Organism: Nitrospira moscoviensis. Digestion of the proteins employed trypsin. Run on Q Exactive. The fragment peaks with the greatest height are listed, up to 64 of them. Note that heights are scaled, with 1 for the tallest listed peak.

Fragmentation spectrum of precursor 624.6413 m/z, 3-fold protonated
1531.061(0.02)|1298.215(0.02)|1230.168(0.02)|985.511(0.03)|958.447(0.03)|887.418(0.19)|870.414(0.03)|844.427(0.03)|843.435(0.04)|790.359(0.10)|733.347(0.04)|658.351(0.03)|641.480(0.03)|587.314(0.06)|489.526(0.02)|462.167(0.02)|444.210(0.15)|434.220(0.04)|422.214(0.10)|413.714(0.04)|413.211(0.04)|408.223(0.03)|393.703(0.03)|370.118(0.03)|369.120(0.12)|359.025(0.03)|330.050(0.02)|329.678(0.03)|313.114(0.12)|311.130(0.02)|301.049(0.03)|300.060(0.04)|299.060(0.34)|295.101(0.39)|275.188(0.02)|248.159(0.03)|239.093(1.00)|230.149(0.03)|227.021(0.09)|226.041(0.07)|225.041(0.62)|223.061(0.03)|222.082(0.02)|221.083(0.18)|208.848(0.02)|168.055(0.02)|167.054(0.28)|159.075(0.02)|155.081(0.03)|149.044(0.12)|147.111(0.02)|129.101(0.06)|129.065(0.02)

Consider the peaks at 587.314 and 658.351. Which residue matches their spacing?
Here the gap is 71.037, a match for alanine (A) with its residue mass of 71.037.

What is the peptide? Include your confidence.
KAASATGAQGAAPGGNGAGETK
Estimated confidence: high

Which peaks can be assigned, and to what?
y1 = 147.111, y2 = 248.159, y4 = 434.220, y8 = 733.347, y9 = 790.359, y10 = 887.418, y10²⁺ = 444.210, y11 = 958.447, b7 = 587.314, b8 = 658.351, b8²⁺ = 329.678, b9²⁺ = 393.703, b10 = 843.435, b10²⁺ = 422.214, b12 = 985.511, y1-H2O = 129.101, y2-H2O = 230.149, b10-H2O²⁺ = 413.211, b10-NH3²⁺ = 413.714

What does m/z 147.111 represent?
The signal at m/z 147.111 is annotated y1: the last residue (K), charge 1+.